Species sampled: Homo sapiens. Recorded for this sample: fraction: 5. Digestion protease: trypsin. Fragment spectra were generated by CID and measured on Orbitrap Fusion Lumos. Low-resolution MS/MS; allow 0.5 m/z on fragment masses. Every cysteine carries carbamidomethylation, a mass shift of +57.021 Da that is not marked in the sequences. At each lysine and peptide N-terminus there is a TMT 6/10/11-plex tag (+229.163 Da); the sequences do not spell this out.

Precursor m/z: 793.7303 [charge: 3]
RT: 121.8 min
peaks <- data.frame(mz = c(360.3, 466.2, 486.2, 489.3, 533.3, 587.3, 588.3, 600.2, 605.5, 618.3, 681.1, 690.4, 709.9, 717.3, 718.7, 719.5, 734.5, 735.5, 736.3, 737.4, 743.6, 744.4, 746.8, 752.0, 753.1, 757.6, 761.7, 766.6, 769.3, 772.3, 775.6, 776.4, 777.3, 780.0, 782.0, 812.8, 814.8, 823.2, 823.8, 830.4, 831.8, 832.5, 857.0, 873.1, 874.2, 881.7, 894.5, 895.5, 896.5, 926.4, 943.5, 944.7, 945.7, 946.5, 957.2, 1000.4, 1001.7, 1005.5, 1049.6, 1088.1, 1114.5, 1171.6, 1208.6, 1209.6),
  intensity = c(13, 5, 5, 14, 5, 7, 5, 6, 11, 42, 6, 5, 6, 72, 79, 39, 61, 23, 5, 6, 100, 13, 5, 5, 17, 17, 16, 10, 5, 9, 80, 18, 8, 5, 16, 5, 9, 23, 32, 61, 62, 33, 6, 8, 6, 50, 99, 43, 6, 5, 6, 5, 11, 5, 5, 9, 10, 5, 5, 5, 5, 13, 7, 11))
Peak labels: 360.3: y(3); 489.3: y(4); 618.3: y(5); 717.3: y(6); 830.4: y(7); 943.5: y(8); 1000.4: y(9); 1114.5: y(10); 1171.6: y(11); 743.6: y(14)++; 823.8: y(15)++; 587.3: b(3); 734.5: b(4); 894.5: b(5); 1208.6: b(8); 690.4: b(10)++; 718.7: b(11)++; 775.6: b(12)++; 831.8: b(13)++; 881.7: b(14)++; 600.2: y(5)-H2O; 709.9: b(11)-H2O++; 766.6: b(12)-H2O++; 1001.7: b(16)-H2O++ or y(18)-NH3++; 735.5: b(4) M+1; 895.5: b(5) M+1
Best match: MLLFCPGCGNGLIVEEGQR
Certainty: high
Calculated monoisotopic mass: 2378.1748 Da; Bonds covered: 12 of 18; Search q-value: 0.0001; From protein: DNA-directed RNA polymerase III subunit RPC10 (POLR3K, Q9Y2Y1); Residues: 1-19; Species: Homo sapiens; Measured neutral mass: 2378.169 Da